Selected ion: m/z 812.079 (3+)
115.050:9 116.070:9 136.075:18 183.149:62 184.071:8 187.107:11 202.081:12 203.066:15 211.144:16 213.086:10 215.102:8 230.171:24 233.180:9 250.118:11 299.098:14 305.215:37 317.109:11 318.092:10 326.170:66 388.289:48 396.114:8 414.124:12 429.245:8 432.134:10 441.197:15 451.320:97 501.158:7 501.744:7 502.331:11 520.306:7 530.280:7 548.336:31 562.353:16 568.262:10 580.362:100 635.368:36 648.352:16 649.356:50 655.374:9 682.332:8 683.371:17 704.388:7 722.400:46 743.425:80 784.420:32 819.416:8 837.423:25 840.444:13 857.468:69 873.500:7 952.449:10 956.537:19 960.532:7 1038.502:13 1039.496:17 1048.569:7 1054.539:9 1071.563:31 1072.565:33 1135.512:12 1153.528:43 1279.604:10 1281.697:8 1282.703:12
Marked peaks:
- y(2), 580.36
- y(1), 451.32
- y(3), 743.43
- y(4), 857.47
- DPI internal, 326.17
- PI-CO internal, 183.15
- DSSK(+304.21) internal, 722.40
- b(9), 1153.53
- tag ion, 305.22
- SK(+304.21)D internal, 635.37
- y(6)+i, 1072.57
- y(6), 1071.56
- K(+304.21)D internal, 548.34
- y(5), 956.54
- imm(Y), 136.08
- y(2)-H2O, 562.35
- PI internal, 211.14
- SD internal, 203.07
- DPID internal, 441.20
- b(4)-H2O, 299.10
- b(8), 1038.50
- y(4)-NH3, 840.44
- b(3), 202.08
- b(9)-H2O, 1135.51
- b(5)-H2O, 414.12
- y(8)+i, 1282.70
- DV-CO internal, 187.11
- b(4), 317.11
- SDD internal, 318.09
- DP internal, 213.09
- b(5), 432.13
- b(9)-H2O^2, 568.26
- b(2), 115.05
- y(6)-NH3, 1054.54
- y(8), 1281.70
- b(11)^2, 682.33
- b(3)-H2O, 184.07
- DV internal, 215.10
- b(6)-H2O, 501.16
Sequence: GGSDDSSK(+304.21)DPIDVNYEK(+304.21)
Confidence: 99%
Theoretical neutral mass: 2433.2157 Da
Source protein: Poly [ADP-ribose] polymerase 1 (PARP1, P09874)
Taxon: Homo sapiens
Residues whose order the peaks leave open: S6-K8, P10-I11

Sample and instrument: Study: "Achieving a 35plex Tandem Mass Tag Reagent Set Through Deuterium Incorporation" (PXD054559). Organism: Homo sapiens. Sample details: material: cells. Digestion protease: trypsin. Acquired with HCD fragmentation.